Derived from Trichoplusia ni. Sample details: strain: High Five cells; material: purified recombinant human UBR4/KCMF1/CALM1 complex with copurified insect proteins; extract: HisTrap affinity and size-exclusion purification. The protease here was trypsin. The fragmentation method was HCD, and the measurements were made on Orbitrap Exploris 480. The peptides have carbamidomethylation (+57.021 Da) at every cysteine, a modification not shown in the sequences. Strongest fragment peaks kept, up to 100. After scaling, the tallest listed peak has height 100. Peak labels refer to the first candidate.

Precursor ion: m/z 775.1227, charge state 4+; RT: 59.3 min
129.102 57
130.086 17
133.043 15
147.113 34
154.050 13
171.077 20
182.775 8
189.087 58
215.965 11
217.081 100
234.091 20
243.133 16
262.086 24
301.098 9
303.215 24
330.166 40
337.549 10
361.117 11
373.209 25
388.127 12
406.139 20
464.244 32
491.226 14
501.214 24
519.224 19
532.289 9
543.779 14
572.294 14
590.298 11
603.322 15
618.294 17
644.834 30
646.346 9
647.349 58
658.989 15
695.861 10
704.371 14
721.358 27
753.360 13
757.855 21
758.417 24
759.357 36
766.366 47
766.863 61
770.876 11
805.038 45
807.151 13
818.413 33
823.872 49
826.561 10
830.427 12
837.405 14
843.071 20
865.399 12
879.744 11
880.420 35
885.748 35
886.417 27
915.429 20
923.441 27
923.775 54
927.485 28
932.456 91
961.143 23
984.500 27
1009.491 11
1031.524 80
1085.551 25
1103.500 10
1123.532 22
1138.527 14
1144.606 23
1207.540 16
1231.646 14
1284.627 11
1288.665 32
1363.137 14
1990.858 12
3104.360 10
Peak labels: b2 = 217.081, a2 = 189.087, y1-H2O = 129.102, y25^3 iso1 = 923.775, y15^2 = 823.872, y22^3 = 805.038, b3 = 330.166, y14^2 = 759.357, y16^2 = 880.420, y24^3 = 885.748, y1 = 147.113, y8^2 = 464.244, y8 = 927.485, y9 = 984.500, y25^3 = 923.441, y10 = 1085.551, y3 = 373.209, y26^3 = 961.143, b10 = 1123.532, y1-NH3 = 130.086, y18^3 = 658.989, b25^2 = 1363.137, b5 = 572.294, y21^2 = 1138.527, y7 = 830.427, precursor-NH3^4 = 770.876
Call: SEILELHADDSKIESDTETGPAKEEPEK (very high, 99%)
Modifications: none
Molecular formula: C130H209N33O54
Error: -0.2 ppm
Bonds covered: 16 of 27
Taxon: Trichoplusia ni
Observed mass: 3096.462 Da
Stretches of unproven order: S1-E2, A8-D10, S11-K12, S15-E18, A22-E25, P26-E27